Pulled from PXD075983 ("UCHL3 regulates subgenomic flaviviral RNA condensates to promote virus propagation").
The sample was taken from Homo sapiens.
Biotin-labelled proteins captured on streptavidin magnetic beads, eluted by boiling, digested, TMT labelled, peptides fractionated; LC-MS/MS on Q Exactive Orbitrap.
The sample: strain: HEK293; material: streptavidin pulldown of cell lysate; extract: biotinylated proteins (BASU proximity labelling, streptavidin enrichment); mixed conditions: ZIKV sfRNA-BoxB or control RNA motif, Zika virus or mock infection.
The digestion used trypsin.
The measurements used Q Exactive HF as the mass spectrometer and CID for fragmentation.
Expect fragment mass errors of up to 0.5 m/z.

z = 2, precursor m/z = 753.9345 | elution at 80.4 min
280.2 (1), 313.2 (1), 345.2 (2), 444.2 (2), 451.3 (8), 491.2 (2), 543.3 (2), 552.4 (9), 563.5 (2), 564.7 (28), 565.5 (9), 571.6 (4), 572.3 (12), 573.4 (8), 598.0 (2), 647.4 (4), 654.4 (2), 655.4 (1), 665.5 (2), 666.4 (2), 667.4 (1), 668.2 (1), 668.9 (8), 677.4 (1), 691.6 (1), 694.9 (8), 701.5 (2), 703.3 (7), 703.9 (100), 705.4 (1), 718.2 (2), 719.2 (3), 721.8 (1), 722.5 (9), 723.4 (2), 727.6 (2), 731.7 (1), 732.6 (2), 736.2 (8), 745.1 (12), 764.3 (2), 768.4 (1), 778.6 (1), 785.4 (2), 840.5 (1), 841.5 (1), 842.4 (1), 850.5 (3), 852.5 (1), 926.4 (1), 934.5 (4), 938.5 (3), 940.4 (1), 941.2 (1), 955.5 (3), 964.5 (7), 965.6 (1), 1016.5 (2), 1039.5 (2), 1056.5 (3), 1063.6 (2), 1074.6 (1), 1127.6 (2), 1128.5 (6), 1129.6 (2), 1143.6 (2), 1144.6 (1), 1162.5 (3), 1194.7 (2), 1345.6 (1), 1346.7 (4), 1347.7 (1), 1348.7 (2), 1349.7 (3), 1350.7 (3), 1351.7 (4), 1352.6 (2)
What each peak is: 451.3 -> y1 +K(tmtpro) | 552.4 -> y2 +T | 665.5 -> y3 +L | 722.5 -> y4 +G | 850.5 -> y5 +Q | 964.5 -> y6 +N | 1063.6 -> y7 +V | 1194.7 -> y8 +M | 955.5 -> b9 | 1056.5 -> b10 +T | 938.5 -> b9-NH3 | 1039.5 -> b10-NH3 | 745.1 -> p-H2O++ | 723.4 -> y4 isotope | 965.6 -> y6 isotope
Top hit: NVVMVNQGLTK(tmtpro)
Est. probability: 99%
Alternatives: nothing close
Elemental formula: C59[13C]7H116N16[15N]2O19S; Monoisotopic mass: 1505.8560 Da; Mass error: -1.1 ppm; Share of listed intensity explained: 19%; Bonds covered: 8 of 10; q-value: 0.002; Observed mass: 1505.854 Da; Stretches of unproven order: N1-V3